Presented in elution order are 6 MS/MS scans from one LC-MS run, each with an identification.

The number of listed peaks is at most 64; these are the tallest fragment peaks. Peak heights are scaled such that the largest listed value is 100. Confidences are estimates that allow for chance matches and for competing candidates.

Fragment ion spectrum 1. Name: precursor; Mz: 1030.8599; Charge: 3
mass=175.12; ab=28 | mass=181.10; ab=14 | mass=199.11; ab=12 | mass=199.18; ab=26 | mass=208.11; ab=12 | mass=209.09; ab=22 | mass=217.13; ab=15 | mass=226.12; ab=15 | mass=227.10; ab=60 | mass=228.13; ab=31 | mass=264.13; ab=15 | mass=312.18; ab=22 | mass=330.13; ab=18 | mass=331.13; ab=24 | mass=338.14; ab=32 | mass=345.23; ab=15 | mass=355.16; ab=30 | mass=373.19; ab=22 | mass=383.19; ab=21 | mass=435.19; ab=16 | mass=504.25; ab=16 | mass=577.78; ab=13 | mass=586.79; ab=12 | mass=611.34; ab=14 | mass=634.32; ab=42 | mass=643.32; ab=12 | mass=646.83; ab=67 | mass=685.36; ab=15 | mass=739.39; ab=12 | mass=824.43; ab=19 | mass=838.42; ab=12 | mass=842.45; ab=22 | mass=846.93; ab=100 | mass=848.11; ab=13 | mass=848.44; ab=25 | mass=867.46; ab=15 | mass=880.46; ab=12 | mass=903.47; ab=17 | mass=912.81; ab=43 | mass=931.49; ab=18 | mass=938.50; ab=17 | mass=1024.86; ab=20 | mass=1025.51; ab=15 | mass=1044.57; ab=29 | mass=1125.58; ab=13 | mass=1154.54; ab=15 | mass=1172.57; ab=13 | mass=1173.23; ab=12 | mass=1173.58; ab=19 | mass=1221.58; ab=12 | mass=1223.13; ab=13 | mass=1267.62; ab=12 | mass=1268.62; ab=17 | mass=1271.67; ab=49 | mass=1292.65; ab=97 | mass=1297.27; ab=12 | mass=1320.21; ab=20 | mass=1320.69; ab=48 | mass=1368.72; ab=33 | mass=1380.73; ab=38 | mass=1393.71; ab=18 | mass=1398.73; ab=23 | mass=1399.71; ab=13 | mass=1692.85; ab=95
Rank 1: QPEPPPPVTDNLLPTTTPQEAQQWLHR [very high, 99%]
Calculated mass: 3089.5570 Da
Precursor mass error: +0.3 ppm
Measured neutral mass: 3089.558 Da
Labelled peaks: 846.93 = y14++; 1292.65 = y10; 1692.85 = y14; 646.83 = y10++; 227.10 = internal-PE; 1271.67 = y22++; 912.81 = y24+++; 1380.73 = b13-H2O; 1368.72 = y24++; 338.14 = b3-NH3; 228.13 = internal-NL; 355.16 = b3; 175.12 = y1; 331.13 = internal-TDN; 1398.73 = b13; 842.45 = b8; 209.09 = b2-NH3; 312.18 = y2; 1024.86 = prec-H2O+++; 1173.58 = b11 M+1; 824.43 = b8-H2O; 1393.71 = y11; 1268.62 = b12-NH3; 903.47 = y15++; 938.50 = y7; 435.19 = b4-NH3; 867.46 = y6; 226.12 = b2; 1154.54 = b11-H2O; 611.34 = y4; 181.10 = internal-PT-H2O; 1172.57 = b11; 1223.13 = y21++; 1267.62 = b12-H2O; 199.11 = internal-PT; 838.42 = y14-NH3++; 208.11 = b2-H2O

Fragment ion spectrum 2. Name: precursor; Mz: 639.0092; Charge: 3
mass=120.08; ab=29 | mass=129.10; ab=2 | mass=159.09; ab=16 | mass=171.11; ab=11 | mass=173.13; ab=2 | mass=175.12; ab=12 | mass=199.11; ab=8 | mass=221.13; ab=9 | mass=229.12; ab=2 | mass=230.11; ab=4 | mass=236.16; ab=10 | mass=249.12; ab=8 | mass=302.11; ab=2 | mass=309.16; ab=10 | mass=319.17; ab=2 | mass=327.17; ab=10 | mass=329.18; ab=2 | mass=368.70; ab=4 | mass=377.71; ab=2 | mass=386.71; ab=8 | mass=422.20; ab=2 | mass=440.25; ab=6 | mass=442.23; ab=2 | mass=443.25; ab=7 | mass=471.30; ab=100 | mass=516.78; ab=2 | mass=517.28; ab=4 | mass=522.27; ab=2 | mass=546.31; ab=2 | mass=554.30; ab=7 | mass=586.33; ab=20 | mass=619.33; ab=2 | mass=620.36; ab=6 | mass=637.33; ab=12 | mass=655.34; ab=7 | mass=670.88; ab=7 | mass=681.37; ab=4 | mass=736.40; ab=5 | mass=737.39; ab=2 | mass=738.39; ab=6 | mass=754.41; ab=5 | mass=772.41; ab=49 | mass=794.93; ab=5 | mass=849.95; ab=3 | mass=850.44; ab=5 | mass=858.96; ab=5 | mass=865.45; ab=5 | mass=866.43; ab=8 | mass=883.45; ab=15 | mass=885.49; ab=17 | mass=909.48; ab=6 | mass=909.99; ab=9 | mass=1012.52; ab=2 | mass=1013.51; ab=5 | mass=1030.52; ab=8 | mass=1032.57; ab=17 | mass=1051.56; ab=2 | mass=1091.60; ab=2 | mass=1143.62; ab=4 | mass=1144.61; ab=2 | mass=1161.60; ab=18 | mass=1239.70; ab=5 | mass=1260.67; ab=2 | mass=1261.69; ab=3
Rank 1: PTQLNTVEFLWDPAKR [very high, 99%]
Calculated mass: 1913.9999 Da
Precursor mass error: +3.0 ppm
Measured neutral mass: 1914.006 Da
Labelled peaks: 471.30 = y4; 772.41 = y6; 120.08 = imm. F; 586.33 = y5; 1161.60 = y9; 885.49 = y7; 1032.57 = y8; 159.09 = imm. W; 883.45 = b8; 637.33 = b6-H2O; 175.12 = y1; 171.11 = a2; 236.16 = y4++; 327.17 = b3; 309.16 = b3-H2O; 909.99 = y15++ M+1; 866.43 = b8-NH3; 199.11 = b2; 386.71 = y6++; 1030.52 = b9; 655.34 = b6; 554.30 = b5; 443.25 = y7++; 738.39 = y12++; 440.25 = b4; 909.48 = y15++; 858.96 = y14++; 865.45 = b8-H2O; 850.44 = y14-NH3++; 794.93 = y13++; 1013.51 = b9-NH3; 736.40 = b7-H2O; 754.41 = b7; 681.37 = y11++; 230.11 = internal-TQ; 1143.62 = b10; 849.95 = y14-H2O++; 329.18 = internal-LNT; 516.78 = y8++; 1012.52 = b9-H2O; 377.71 = y6-H2O++; 229.12 = internal-VE; 302.11 = internal-WD; 737.39 = b7-NH3; 1260.67 = y10

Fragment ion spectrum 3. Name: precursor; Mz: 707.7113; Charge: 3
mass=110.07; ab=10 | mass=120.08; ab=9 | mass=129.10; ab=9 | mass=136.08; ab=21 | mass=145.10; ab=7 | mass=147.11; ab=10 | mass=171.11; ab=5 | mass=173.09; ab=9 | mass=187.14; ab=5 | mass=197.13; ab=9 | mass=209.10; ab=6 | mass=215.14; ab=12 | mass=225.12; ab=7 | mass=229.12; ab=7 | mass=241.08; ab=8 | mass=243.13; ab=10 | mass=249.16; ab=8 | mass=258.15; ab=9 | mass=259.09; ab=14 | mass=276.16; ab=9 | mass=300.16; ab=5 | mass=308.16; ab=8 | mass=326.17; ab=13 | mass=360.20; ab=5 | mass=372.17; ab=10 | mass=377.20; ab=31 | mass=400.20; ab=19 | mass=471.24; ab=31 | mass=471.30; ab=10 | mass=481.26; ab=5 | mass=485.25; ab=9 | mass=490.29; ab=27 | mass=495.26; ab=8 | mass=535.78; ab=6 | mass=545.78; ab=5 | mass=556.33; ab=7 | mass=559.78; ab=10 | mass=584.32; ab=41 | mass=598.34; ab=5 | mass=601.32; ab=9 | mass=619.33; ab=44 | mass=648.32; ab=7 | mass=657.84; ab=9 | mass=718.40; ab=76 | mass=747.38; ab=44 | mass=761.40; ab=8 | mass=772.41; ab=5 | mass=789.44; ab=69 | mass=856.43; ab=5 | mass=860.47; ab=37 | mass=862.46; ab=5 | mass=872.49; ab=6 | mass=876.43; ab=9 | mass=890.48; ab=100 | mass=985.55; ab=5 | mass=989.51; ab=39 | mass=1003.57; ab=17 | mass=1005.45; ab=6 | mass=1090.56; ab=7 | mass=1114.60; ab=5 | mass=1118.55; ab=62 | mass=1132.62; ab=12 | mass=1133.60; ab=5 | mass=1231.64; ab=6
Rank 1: VYHAIYLEELTAVELTEK [very high, 99%]
Calculated mass: 2120.1041 Da
Precursor mass error: +3.7 ppm
Measured neutral mass: 2120.112 Da
Labelled peaks: 890.48 = y8; 718.40 = y6; 789.44 = y7; 1118.55 = b9; 747.38 = b6; 619.33 = y5; 584.32 = b5; 989.51 = b8; 860.47 = b7; 471.24 = b4; 377.20 = y3; 490.29 = y4; 136.08 = imm. Y; 400.20 = b3; 1003.57 = y9; 259.09 = internal-EE; 215.14 = internal-LT; 1132.62 = y10; 243.13 = internal-LE; 110.07 = imm. H; 559.78 = b9++; 147.11 = y1; 276.16 = y2; 601.32 = y5-H2O; 197.13 = internal-LT-H2O; 485.25 = internal-YHAI; 173.09 = internal-TA; 258.15 = y2-H2O; 657.84 = b11-H2O++; 129.10 = y1-H2O; 495.26 = b8++; 241.08 = internal-EE-H2O; 145.10 = internal-TA-CO; 229.12 = internal-VE; 1090.56 = a9; 556.33 = a5; 225.12 = internal-LE-H2O; 1231.64 = b10; 209.10 = internal-HA; 772.41 = y7-NH3; 171.11 = internal-AV; 300.16 = internal-AVE; 985.55 = y9-H2O; 187.14 = internal-LT-CO; 1114.60 = y10-H2O

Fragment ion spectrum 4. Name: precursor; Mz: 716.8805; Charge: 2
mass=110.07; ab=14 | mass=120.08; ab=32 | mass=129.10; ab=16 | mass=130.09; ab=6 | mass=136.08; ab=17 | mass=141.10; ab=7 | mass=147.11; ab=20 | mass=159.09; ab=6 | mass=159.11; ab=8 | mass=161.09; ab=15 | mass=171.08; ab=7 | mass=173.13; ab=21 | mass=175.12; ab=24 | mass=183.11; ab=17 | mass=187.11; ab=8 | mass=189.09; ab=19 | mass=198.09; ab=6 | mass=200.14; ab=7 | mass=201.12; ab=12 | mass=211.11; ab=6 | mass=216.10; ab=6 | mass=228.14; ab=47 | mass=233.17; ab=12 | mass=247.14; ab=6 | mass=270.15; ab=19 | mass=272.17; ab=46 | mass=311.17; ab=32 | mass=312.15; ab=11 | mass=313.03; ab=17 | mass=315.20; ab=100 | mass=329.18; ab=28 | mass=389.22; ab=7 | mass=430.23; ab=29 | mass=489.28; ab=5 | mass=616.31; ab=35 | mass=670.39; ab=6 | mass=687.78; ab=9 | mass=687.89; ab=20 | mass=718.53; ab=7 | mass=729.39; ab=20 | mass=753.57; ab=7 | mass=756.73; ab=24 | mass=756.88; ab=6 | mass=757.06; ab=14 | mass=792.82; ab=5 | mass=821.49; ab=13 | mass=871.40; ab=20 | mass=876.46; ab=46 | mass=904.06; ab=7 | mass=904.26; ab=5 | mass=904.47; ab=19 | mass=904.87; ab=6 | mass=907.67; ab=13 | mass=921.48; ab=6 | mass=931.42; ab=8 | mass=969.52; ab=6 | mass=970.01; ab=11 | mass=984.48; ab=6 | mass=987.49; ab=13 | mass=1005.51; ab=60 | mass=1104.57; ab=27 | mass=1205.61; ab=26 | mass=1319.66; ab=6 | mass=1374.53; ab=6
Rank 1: LNTVEFLWDPAK [very high, 99%]
Calculated mass: 1431.7398 Da
Precursor mass error: +4.6 ppm
Measured neutral mass: 1431.746 Da
Labelled peaks: 315.20 = y3; 1005.51 = y8; 228.14 = b2; 876.46 = y7; 616.31 = y5; 120.08 = imm. F; 311.17 = b3-H2O; 430.23 = y4; 329.18 = b3; 1104.57 = y9; 1205.61 = y10; 147.11 = y1; 729.39 = y6; 129.10 = y1-H2O; 987.49 = y8-H2O; 201.12 = y2-NH3; 312.15 = b3-NH3; 200.14 = a2; 159.09 = imm. W; 211.11 = b2-NH3; 216.10 = internal-NT; 198.09 = internal-NT-H2O; 1319.66 = y11; 130.09 = y1-NH3

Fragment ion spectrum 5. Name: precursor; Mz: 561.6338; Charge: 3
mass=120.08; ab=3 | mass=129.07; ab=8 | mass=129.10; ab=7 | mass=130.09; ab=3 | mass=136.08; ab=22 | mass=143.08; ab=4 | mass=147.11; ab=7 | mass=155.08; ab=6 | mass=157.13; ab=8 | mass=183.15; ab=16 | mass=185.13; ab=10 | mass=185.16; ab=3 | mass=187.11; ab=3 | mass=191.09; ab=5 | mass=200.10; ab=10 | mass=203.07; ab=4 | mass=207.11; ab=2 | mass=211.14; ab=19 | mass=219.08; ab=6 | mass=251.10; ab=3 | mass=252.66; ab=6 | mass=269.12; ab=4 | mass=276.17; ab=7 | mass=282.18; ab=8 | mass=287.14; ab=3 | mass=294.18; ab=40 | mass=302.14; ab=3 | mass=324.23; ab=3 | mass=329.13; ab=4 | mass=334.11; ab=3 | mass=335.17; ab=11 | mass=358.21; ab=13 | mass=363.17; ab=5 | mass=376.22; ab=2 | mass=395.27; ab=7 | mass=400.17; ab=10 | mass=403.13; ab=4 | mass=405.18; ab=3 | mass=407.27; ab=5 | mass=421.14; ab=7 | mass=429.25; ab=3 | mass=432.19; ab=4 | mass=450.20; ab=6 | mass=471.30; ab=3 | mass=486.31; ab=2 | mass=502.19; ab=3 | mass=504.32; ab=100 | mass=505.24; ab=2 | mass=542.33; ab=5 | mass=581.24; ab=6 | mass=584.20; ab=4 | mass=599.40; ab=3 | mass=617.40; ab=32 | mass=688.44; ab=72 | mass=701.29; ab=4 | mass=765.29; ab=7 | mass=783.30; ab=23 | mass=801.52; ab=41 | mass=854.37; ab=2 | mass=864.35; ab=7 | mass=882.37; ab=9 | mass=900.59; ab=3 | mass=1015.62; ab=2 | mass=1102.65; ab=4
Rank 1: AGAYSMSDVLALPIFK [very high, 99%]
Calculated mass: 1681.8749 Da
Precursor mass error: +2.8 ppm
Measured neutral mass: 1681.880 Da
Labelled peaks: 504.32 = y4; 688.44 = y6; 801.52 = y7; 294.18 = y2; 617.40 = y5; 783.30 = b8; 136.08 = imm. Y; 211.14 = internal-LP; 183.15 = internal-LP-CO; 358.21 = internal-PIF; 335.17 = a4; 200.10 = b3; 185.13 = internal-LA; 882.37 = b9; 157.13 = internal-LA-CO; 129.07 = b2; 282.18 = internal-ALP; 765.29 = b8-H2O; 421.14 = internal-SMSD; 864.35 = b9-H2O; 129.10 = y1-H2O; 276.17 = y2-H2O; 147.11 = y1; 395.27 = internal-LALP; 450.20 = b5; 252.66 = y4++; 219.08 = internal-SM; 581.24 = b6; 363.17 = b4; 407.27 = y3; 191.09 = internal-SM-CO; 1102.65 = y10; 432.19 = b5-H2O; 203.07 = internal-SD; 900.59 = y8; 251.10 = internal-YS; 120.08 = imm. F; 471.30 = internal-LPIF; 334.11 = internal-MSD; 302.14 = internal-SDV; 130.09 = y1-NH3; 324.23 = internal-LPI; 486.31 = y4-H2O; 854.37 = a9; 1015.62 = y9

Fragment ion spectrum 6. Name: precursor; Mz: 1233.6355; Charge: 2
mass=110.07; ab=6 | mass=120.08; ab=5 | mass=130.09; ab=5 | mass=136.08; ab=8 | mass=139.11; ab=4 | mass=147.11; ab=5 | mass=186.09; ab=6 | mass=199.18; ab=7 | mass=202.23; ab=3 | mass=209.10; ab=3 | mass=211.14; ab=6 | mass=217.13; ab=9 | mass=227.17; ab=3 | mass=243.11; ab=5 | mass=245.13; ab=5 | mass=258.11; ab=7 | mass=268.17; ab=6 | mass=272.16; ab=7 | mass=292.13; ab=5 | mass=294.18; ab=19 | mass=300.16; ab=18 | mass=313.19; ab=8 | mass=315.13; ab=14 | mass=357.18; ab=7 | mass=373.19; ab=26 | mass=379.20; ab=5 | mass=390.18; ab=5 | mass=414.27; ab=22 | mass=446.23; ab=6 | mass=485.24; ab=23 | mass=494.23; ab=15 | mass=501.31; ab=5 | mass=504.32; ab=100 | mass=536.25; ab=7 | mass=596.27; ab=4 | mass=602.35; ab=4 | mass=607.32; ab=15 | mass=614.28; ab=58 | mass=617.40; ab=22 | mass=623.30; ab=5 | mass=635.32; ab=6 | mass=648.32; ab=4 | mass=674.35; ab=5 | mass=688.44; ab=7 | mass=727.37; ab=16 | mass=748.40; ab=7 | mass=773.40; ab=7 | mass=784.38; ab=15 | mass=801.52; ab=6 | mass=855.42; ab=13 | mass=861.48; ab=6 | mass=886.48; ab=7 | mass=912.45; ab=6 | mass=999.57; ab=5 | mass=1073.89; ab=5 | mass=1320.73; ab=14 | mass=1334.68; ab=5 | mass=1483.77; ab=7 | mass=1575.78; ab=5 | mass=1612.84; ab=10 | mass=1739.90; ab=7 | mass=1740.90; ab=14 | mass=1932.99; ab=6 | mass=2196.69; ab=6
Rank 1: [Acetyl]-SGIGQELGAGAYSMSDVLALPIFK [very high, 99%]
Calculated mass: 2465.2512 Da
Precursor mass error: +2.1 ppm
Measured neutral mass: 2465.256 Da
Labelled peaks: 504.32 = y4; 614.28 = b6; 485.24 = b5; 617.40 = y5; 294.18 = y2; 300.16 = b3; 727.37 = b7; 784.38 = b8; 1740.90 = y17 M+1; 1320.73 = y12; 315.13 = internal-GQE; 855.42 = b9; 136.08 = imm. Y; 258.11 = internal-QE; 688.44 = y6; 1739.90 = y17; 272.16 = a3; 357.18 = b4; 1483.77 = y13; 912.45 = b10; 801.52 = y7; 186.09 = internal-GQ; 211.14 = internal-LP; 120.08 = imm. F; 147.11 = y1; 130.09 = y1-NH3; 292.13 = internal-GAY; 596.27 = b6-H2O

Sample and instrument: Taxonomy: Homo sapiens. Fragmentation used: HCD.